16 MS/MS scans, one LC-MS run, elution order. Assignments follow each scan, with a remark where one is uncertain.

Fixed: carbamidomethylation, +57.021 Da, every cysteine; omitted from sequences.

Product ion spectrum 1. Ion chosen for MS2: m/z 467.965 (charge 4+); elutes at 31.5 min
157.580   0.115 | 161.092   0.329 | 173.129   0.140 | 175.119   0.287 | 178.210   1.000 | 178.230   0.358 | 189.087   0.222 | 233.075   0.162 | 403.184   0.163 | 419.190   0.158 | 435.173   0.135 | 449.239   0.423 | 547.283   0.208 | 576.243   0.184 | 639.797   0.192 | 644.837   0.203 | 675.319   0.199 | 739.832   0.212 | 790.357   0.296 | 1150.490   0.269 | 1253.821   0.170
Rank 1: TSTTAEKTDEEEKEDR
Assignment confidence: firm, 99%
Calculated monoisotopic mass: 1867.8283 Da
Ions assigned: 161.092 a2; 175.119 y1; 189.087 b2; 403.184 y6²⁺; 419.190 y3; 547.283 y4; 639.797 y10²⁺; 739.832 y12²⁺; 790.357 b14²⁺; 1150.490 y9

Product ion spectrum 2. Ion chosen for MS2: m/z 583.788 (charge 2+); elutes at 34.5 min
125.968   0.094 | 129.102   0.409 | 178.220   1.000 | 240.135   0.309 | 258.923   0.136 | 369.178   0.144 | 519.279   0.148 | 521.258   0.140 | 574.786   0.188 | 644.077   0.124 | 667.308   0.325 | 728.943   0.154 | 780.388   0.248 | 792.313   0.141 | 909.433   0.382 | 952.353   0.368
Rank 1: EKELGNDAYK
Assignment confidence: good, 90%
Calculated monoisotopic mass: 1165.5615 Da
Ions assigned: 129.102 y1-H2O; 240.135 b2-H2O; 369.178 b3-H2O; 574.786 precursor-H2O²⁺; 667.308 y6; 780.388 y7; 909.433 y8

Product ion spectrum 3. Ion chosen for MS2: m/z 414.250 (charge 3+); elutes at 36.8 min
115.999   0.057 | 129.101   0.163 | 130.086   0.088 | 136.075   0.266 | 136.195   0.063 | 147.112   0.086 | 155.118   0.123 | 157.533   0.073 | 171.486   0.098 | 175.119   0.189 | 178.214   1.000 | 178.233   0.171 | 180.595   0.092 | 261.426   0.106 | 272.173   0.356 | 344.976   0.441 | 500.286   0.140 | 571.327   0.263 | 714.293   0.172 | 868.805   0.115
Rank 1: KK[GG]SIVAVEPR
Assignment confidence: fair, 70%
Also possible: K[GG]KSIVAVEPR, speculative, 20%
Ions assigned (best match): 175.119 y1; 272.173 y2; 500.286 y4; 571.327 y5

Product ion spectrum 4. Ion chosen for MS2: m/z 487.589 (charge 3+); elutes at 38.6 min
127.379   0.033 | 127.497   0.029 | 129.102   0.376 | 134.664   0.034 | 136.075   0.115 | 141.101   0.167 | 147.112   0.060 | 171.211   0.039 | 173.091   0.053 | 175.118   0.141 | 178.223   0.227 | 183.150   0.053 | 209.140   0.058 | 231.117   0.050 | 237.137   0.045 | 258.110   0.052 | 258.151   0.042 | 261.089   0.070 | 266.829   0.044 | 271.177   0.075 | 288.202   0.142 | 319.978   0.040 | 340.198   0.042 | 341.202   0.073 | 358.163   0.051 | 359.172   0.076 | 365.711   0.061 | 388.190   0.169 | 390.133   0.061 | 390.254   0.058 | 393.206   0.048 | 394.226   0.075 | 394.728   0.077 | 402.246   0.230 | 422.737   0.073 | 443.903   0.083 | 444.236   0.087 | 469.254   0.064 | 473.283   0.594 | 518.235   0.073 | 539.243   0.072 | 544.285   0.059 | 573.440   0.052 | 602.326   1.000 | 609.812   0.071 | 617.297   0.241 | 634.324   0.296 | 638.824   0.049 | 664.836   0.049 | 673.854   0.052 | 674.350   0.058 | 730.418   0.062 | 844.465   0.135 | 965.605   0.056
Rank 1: KMEEVK[GG]EANIR
Assignment confidence: firm, 99%
Calculated monoisotopic mass: 1459.7453 Da
Ions assigned: 175.118 y1; 261.089 internal ME; 271.177 y2-NH3; 288.202 y2; 358.163 internal EEV; 390.133 internal MEE; 402.246 y3; 422.737 y6²⁺; 473.283 y4; 602.326 y5; 617.297 b5; 844.465 y6

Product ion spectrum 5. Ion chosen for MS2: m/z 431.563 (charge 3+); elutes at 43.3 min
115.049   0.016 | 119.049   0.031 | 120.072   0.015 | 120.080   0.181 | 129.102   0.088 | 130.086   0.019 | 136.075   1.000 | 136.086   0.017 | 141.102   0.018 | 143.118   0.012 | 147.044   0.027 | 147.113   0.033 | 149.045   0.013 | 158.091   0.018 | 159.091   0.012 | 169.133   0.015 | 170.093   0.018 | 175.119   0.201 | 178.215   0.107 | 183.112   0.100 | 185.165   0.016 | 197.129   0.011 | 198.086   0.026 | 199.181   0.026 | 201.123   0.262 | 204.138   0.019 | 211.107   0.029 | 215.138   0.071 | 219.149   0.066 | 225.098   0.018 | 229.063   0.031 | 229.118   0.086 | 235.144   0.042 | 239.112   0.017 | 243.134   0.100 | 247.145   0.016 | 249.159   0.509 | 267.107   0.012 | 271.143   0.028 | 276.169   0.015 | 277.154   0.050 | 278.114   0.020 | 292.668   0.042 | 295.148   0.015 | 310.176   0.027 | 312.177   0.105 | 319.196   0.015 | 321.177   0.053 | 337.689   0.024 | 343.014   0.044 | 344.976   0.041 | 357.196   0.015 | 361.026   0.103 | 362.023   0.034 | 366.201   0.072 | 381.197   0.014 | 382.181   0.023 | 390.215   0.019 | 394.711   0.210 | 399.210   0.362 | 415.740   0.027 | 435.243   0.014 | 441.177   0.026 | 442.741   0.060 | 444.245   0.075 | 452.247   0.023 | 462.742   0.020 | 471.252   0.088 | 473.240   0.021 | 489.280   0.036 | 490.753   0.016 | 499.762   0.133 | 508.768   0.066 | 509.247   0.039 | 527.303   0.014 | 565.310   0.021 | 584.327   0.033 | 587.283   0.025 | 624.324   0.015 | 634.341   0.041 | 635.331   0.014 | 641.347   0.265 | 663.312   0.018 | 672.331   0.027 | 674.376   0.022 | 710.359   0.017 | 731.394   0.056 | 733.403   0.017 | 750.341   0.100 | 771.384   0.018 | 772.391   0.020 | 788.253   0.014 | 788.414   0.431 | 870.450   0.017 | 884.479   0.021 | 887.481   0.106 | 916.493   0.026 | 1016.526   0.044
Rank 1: YIEVFK[GG]SHR
Assignment confidence: firm, 99%
Calculated monoisotopic mass: 1291.6673 Da
Ions assigned: 120.080 immonium F; 136.075 immonium Y; 158.091 y1-NH3; 175.119 y1; 201.123 internal EV-CO; 211.107 internal EV-H2O; 215.138 internal IE-CO; 219.149 internal VF-CO; 225.098 internal SH; 229.118 internal EV; 243.134 internal IE; 247.145 internal VF; 249.159 a2; 277.154 b2; 295.148 y2-NH3; 312.177 y2; 321.177 y4²⁺; 381.197 y3-H2O; 382.181 y3-NH3; 390.215 internal FK[GG]; 394.711 y5²⁺; 399.210 y3; 435.243 y6-H2O²⁺; 444.245 y6²⁺; 489.280 internal VFK[GG]; 499.762 y7-H2O²⁺; 508.768 y7²⁺; 565.310 y8²⁺; 624.324 y4-NH3; 641.347 y4; 771.384 y5-NH3; 788.414 y5; 870.450 y6-NH3; 887.481 y6; 1016.526 y7

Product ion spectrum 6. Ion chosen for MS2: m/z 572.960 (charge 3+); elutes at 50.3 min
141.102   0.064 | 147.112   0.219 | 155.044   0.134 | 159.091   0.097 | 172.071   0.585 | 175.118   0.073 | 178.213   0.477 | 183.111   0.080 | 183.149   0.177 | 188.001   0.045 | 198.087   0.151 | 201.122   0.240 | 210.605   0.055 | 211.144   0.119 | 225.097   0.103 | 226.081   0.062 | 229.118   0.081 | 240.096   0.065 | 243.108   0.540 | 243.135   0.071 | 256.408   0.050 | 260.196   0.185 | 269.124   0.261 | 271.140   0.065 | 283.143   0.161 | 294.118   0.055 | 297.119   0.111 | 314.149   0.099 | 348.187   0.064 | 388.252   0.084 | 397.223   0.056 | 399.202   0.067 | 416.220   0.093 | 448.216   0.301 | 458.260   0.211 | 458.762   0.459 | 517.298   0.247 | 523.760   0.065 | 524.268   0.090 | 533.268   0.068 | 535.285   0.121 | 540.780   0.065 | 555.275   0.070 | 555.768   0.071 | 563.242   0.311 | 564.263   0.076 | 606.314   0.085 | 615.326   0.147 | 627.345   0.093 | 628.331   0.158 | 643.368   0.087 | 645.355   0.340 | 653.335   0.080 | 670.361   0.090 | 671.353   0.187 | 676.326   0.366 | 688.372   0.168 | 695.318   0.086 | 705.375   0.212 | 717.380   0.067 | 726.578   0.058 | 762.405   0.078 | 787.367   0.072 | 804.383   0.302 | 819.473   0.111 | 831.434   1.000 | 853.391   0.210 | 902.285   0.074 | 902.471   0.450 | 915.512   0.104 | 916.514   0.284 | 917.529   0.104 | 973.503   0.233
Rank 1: HSSLFVK[GG]QLDGSER
Assignment confidence: firm, 99%
Calculated monoisotopic mass: 1715.8591 Da
Ions assigned: 175.118 y1; 225.097 b2; 294.118 b3-H2O; 448.216 y4; 523.760 y8²⁺; 563.242 y5; 653.335 b6-H2O; 671.353 b6; 676.326 y6; 787.367 y7-NH3; 804.383 y7

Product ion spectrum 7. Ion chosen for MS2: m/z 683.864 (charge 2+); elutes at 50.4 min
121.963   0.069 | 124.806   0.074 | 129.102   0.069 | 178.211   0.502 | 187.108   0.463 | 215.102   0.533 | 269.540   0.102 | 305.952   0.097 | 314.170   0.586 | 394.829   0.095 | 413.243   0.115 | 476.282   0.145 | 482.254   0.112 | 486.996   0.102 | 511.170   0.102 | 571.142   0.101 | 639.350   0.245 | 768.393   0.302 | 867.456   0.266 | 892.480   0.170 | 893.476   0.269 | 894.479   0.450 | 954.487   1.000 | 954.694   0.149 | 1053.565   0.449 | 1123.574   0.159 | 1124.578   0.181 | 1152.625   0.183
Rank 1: DVVVSVEYSK[GG]K
Assignment confidence: firm, 98%
Calculated monoisotopic mass: 1365.7140 Da
Ions assigned: 129.102 y1-H2O; 187.108 a2; 215.102 b2; 314.170 b3; 413.243 b4; 476.282 y3; 639.350 y4; 768.393 y5; 867.456 y6; 954.487 y7; 1053.565 y8; 1152.625 y9

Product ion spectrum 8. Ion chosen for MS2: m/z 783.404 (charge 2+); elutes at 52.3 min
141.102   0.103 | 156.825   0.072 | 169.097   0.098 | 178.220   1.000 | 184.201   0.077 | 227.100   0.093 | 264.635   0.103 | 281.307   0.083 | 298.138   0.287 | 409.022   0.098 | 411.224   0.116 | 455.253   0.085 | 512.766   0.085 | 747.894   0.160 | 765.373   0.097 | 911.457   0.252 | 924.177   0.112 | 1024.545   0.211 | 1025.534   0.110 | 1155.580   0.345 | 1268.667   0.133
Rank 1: APEIMLNSK[GG]GYTK
Assignment confidence: fair, 75%
Also possible: APEIMLNSKGYTK[GG], speculative, 20%
Ions assigned (best match): 141.102 a2; 169.097 b2; 298.138 b3; 411.224 b4; 747.894 y12²⁺; 911.457 y7; 1024.545 y8; 1155.580 b10; 1268.667 y10

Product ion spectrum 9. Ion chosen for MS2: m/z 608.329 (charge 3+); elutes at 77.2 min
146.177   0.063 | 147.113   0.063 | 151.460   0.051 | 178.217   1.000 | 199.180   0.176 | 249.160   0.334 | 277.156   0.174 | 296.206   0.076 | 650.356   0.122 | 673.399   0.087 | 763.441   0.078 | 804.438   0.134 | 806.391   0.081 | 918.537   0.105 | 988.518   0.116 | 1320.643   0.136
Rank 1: YLILDEAQNIK[GG]NFK
Assignment confidence: good, 90%
Calculated monoisotopic mass: 1821.9625 Da
Ions assigned: 147.113 y1; 249.160 a2; 277.156 b2; 650.356 y4; 763.441 y5; 988.518 y7-NH3; 1320.643 y10

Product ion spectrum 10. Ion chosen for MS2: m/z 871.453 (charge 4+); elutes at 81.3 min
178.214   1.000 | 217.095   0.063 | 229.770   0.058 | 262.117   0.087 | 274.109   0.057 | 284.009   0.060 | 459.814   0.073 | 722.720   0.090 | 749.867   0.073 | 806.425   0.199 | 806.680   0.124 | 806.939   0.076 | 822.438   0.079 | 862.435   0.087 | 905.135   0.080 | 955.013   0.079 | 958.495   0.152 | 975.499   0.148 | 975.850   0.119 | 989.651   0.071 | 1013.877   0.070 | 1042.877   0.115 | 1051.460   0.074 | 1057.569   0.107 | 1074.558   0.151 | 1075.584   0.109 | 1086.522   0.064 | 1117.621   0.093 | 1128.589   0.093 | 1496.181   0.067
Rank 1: FNPSLNVVDK[GG]IHQNTPLHWAVAAGNVNAVDK
Assignment confidence: tentative, 60%
Also possible: another sequence or form, tentative, 40%
Ions assigned: 262.117 b2; 822.438 y16-H2O²⁺; 958.495 y10; 975.499 y26³⁺; 1057.569 y11; 1074.558 b29³⁺; 1128.589 y12

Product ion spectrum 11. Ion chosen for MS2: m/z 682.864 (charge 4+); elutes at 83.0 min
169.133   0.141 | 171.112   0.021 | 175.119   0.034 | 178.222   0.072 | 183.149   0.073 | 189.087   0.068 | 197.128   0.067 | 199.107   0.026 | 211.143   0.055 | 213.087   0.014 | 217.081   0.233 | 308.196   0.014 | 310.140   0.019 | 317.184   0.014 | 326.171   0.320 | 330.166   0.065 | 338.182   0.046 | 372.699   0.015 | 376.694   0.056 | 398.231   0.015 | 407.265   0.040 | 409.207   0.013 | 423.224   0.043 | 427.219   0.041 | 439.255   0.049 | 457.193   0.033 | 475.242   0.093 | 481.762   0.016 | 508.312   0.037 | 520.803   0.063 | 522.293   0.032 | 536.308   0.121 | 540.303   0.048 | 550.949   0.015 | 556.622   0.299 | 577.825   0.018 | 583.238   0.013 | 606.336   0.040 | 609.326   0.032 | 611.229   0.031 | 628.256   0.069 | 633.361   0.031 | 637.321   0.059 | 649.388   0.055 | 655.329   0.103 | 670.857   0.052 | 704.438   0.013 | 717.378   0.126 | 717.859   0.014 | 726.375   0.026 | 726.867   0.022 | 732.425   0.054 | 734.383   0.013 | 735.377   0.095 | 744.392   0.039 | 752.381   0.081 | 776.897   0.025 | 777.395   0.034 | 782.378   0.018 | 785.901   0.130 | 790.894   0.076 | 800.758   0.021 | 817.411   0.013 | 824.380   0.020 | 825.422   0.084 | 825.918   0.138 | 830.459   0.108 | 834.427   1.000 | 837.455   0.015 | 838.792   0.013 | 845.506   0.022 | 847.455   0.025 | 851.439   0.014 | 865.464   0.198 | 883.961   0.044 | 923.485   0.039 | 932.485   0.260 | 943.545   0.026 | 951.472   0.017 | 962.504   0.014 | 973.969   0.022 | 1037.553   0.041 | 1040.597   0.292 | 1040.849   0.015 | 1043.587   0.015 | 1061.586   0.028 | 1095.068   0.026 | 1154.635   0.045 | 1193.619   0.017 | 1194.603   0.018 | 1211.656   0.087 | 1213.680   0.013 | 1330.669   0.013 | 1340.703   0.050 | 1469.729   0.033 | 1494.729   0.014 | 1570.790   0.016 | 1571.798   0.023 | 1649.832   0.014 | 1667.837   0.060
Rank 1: SELPLDPLPVPTEEGNPLLK[GG]HYR
Assignment confidence: firm, 99%
Calculated monoisotopic mass: 2727.4232 Da
Ions assigned: 169.133 internal PV-CO; 171.112 internal PT-CO; 175.119 y1; 183.149 internal LP-CO; 189.087 a2; 197.128 internal PV; 199.107 internal PT; 211.143 internal LP; 213.087 internal DP; 217.081 b2; 308.196 internal PLP; 326.171 internal PLD; 330.166 b3; 338.182 y2; 407.265 internal PLPV; 409.207 b4-H2O; 423.224 internal PLDP; 427.219 b4; 439.255 internal LPLD; 457.193 internal PTEE; 475.242 y3; 520.803 y7²⁺; 522.293 b5-H2O; 536.308 internal PLDPL; 540.303 b5; 556.622 y13³⁺; 577.825 y8²⁺; 606.336 y9²⁺; 628.256 internal PTEEGN; 633.361 internal PLDPLP; 637.321 b6-H2O; 655.329 b6; 670.857 y10²⁺; 717.378 y4; 726.375 y11-H2O²⁺; 726.867 y11-NH3²⁺; 735.377 y11²⁺; 752.381 b7; 776.897 y12-H2O²⁺; 777.395 y12-H2O²⁺ isotope; 785.901 y12²⁺; 825.422 y13-H2O²⁺; 825.918 y13-NH3²⁺; 830.459 y5; 834.427 y13²⁺; 847.455 b8-H2O; 865.464 b8; 883.961 y14²⁺; 923.485 y15-H2O²⁺; 932.485 y15²⁺; 943.545 y6; 1037.553 y17²⁺; 1040.597 y7; 1061.586 b10; 1095.068 y18²⁺; 1154.635 y8; 1211.656 y9; 1340.703 y10; 1570.790 y12; 1571.798 y12 isotope; 1649.832 y13-H2O; 1667.837 y13

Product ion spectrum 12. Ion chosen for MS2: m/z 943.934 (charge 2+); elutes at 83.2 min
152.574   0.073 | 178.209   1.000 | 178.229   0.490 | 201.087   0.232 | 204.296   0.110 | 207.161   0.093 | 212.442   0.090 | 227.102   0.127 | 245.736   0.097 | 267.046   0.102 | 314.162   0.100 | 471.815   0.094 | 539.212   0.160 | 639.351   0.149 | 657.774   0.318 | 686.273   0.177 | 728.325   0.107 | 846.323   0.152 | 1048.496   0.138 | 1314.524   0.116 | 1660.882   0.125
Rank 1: [Gln->pyro-Glu]-QSNPEFCPEK[GG]VALAEA
Assignment confidence: good, 90%
Calculated monoisotopic mass: 1885.8516 Da
Ions assigned: 201.087 y2-H2O; 539.212 b5; 657.774 b10²⁺; 686.273 b6; 846.323 b7; 1314.524 b10

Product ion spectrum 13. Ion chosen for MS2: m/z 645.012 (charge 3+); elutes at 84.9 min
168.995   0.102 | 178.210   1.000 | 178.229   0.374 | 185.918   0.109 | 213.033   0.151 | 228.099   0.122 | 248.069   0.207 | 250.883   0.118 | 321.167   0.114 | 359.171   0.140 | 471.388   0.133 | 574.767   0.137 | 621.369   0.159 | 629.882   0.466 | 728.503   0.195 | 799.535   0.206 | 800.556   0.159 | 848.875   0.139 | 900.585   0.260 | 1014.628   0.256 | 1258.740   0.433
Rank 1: SCENLAPFNTALK[GG]LLK
Assignment confidence: good, 85%
Also possible: another sequence or form, speculative, 15%
Calculated monoisotopic mass: 1932.0139 Da
Ions assigned: 248.069 b2; 359.171 internal PFN; 621.369 y10-NH3²⁺; 629.882 y10²⁺; 728.503 y5; 799.535 y6; 900.585 y7; 1014.628 y8; 1258.740 y10

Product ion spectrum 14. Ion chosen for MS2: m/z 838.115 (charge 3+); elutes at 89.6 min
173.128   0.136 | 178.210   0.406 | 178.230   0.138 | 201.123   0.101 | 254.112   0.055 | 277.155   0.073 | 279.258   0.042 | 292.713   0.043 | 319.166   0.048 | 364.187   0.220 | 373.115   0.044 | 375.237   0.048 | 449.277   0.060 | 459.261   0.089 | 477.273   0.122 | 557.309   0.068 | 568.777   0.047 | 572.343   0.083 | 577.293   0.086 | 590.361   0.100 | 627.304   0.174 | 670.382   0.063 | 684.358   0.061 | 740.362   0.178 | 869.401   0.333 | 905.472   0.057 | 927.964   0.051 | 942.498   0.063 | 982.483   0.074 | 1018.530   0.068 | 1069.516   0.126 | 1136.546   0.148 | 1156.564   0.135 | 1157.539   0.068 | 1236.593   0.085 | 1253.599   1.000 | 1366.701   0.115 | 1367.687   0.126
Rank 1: SLYLLINSK[GG]LPSSIEYSDLSR
Assignment confidence: firm, 99%
Calculated monoisotopic mass: 2511.3221 Da
Ions assigned: 173.128 a2; 201.123 b2; 277.155 internal LY; 364.187 b3; 375.237 y3; 449.277 a4; 459.261 b4-H2O; 477.273 b4; 572.343 b5-H2O; 577.293 y5; 590.361 b5; 627.304 y11²⁺; 670.382 b11-NH3²⁺; 740.362 y6; 869.401 y7; 982.483 y8; 1018.530 y17²⁺; 1069.516 y9; 1156.564 y10; 1236.593 y11-NH3; 1253.599 y11; 1366.701 y12

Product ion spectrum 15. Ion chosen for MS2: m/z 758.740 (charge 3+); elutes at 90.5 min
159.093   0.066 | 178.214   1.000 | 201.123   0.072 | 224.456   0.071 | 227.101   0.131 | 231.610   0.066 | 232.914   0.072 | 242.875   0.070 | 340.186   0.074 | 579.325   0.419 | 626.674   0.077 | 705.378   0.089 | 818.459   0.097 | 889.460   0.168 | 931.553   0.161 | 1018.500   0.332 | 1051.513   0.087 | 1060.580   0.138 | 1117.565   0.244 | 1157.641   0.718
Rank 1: WK[GG]ALFEEVPELLTEAEKK
Assignment confidence: good, 90%
Calculated monoisotopic mass: 2273.1943 Da
Ions assigned: 159.093 immonium W; 227.101 internal PE; 340.186 internal PEL; 579.325 y10²⁺; 705.378 y6; 818.459 y7; 889.460 b6; 931.553 y8; 1018.500 b7; 1060.580 y9; 1117.565 b8; 1157.641 y10

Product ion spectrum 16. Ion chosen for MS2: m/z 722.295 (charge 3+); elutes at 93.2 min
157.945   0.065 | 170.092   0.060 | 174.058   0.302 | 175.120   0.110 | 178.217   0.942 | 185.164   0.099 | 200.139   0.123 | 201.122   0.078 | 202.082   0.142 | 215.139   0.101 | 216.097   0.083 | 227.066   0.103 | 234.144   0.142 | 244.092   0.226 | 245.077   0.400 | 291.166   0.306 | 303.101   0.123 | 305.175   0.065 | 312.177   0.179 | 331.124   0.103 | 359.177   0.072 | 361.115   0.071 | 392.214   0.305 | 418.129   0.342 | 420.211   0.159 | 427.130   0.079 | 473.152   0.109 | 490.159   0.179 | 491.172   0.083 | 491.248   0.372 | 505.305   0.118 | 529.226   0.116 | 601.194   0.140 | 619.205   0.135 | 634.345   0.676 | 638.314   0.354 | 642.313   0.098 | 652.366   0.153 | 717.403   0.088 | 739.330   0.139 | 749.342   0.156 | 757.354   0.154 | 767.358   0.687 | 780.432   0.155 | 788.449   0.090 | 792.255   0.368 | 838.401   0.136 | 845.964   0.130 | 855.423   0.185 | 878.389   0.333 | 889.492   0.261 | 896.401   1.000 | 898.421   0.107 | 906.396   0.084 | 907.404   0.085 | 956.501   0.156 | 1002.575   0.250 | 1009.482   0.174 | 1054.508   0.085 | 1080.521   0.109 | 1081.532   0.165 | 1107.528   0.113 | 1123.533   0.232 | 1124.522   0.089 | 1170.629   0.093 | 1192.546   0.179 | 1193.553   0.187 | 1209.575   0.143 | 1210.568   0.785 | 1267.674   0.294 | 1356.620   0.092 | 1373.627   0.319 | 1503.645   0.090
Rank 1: [Acetyl]-MEDMNEYSNIEEFAEGSK
Assignment confidence: firm, 99%
Calculated monoisotopic mass: 2163.8613 Da
Ions assigned: 174.058 b1; 202.082 internal SN; 216.097 internal NE-CO; 227.066 internal ED-H2O; 234.144 y2; 244.092 internal NE; 245.077 internal ED; 291.166 y3; 303.101 b2; 418.129 b3; 420.211 y4; 490.159 internal EDMN; 491.248 y5; 638.314 y6; 749.342 y7-H2O; 767.358 y7; 792.255 b6; 878.389 y8-H2O; 896.401 y8; 1009.482 y9; 1123.533 y10; 1192.546 y11-H2O; 1193.553 y11-H2O isotope; 1210.568 y11; 1373.627 y12
Probably co-isolated: LGEDNINVVEGNEQFISASK/3 at m/z 721.69, with 392.214 y4; 529.226 b5; 642.313 b6; 652.366 y6; 855.423 b8; 1209.575 y11

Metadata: The sample was taken from Homo sapiens. Protein digestion was performed with trypsin. Spectra from Orbitrap Fusion Lumos, fragmentation method HCD.